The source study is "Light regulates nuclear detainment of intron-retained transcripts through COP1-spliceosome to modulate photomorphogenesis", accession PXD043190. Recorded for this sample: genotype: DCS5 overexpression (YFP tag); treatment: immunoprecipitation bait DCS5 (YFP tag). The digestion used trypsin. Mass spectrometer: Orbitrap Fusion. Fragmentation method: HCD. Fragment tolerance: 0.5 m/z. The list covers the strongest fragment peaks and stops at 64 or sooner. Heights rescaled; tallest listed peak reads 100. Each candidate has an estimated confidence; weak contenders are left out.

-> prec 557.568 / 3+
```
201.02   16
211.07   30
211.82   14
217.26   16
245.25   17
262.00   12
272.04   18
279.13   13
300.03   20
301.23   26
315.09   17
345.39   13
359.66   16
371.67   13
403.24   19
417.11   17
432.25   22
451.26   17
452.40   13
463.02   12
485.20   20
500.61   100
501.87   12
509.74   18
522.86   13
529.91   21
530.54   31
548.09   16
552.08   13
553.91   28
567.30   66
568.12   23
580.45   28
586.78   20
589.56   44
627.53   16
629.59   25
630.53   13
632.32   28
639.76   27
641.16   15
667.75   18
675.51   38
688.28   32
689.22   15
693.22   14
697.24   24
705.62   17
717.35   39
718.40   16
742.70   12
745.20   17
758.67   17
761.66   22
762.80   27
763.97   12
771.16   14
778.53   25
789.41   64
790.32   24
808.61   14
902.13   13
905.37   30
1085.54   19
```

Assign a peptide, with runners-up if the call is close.
M[Oxidation]NFEDGPFHEFER, near certain

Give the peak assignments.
{"451.26": "y3", "580.45": "y4", "717.35": "y5", "509.74": "y8++", "567.30": "y9++", "705.62": "y11++", "762.80": "y12++", "262.00": "b2", "675.51": "b11-H2O++", "718.40": "y5 13C"}